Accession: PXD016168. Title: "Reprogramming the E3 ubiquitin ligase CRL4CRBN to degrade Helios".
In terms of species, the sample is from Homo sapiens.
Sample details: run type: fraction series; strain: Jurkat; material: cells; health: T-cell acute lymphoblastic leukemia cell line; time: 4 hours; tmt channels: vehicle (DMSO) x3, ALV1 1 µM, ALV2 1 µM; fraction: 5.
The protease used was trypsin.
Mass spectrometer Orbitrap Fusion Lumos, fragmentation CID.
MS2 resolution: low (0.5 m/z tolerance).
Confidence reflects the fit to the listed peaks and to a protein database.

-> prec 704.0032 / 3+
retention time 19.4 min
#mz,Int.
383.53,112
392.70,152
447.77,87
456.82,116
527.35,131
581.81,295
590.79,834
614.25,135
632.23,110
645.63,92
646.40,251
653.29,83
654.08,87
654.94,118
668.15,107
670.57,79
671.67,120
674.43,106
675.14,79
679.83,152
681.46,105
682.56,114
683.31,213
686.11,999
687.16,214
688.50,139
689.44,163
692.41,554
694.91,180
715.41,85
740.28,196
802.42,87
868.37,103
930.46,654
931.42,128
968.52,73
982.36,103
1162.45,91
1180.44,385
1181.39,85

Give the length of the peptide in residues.
Peptide length = 17 residues.

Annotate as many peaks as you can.
mz,ion
653.29,y5
740.28,y6 +S
868.37,y7 +Q
982.36,y8 +N
1180.44,y10 +PT
590.79,y10^2
654.94,y11^2 +Q
527.35,b3 +(tmt)-SPI
614.25,b4 +S
715.41,b5 +T
802.42,b6 +S
930.46,b7 +Q
686.11,b11^2
968.52,b16^2
1162.45,y10-H2O
581.81,y10-H2O^2
689.44,y12-H2O^2
931.42,b7 13C
1181.39,y10 13C

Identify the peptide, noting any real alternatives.
1. (tmt)-SPISTSQPTNQSM(ox)DDTR - 0.99

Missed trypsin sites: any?
Zero missed sites.

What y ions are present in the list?
y5, y6, y7, y8, y10 and y11.

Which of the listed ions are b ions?
b3, b4, b5, b6, b7, b11 and b16.

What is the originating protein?
CD226 antigen (CD226, Q15762), residues 302 to 318.